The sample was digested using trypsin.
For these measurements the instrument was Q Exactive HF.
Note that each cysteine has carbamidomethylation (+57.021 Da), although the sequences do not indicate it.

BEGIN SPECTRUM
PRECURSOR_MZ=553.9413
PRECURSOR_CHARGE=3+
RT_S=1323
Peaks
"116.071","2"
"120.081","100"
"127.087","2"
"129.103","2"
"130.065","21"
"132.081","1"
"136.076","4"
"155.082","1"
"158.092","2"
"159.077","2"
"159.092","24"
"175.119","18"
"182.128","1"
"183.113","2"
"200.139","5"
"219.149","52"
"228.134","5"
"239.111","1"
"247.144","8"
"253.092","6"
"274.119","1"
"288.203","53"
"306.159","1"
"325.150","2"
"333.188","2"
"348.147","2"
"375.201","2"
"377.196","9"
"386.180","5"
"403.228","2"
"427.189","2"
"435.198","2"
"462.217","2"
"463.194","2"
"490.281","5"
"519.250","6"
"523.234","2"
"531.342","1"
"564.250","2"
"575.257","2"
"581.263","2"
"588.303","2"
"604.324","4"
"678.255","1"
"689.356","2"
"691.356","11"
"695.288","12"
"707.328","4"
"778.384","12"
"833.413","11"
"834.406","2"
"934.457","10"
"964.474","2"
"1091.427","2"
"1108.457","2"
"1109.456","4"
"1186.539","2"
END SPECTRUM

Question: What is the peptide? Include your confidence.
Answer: FVQVDHTGSTNADLR [near certain, 99%]

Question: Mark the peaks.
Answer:
| m/z | ion |
|---|---|
| 175.119 | y1 |
| 288.203 | y2 |
| 403.228 | y3 |
| 588.303 | y5 |
| 689.356 | y6 |
| 833.413 | y8 |
| 934.457 | y9 |
| 707.328 | y13++ |
| 247.144 | b2 |
| 375.201 | b3 |
| 1186.539 | b11 |
| 158.092 | y1-NH3 |
| 219.149 | a2 |
| 159.077 | internal TG |
| 200.139 | internal VQ-CO |
| 228.134 | internal VQ |
| 239.111 | internal HT |
| 253.092 | internal DH |
| 120.081 | F immonium |
Likely interfering peptide: NRDHGDWSSNIAMR/3 at m/z 553.59, with y2 306.159, y3 377.196, b3 386.180, y4 490.281, b4 523.234, y5 604.324, y6 691.356, b6 695.288, y7 778.384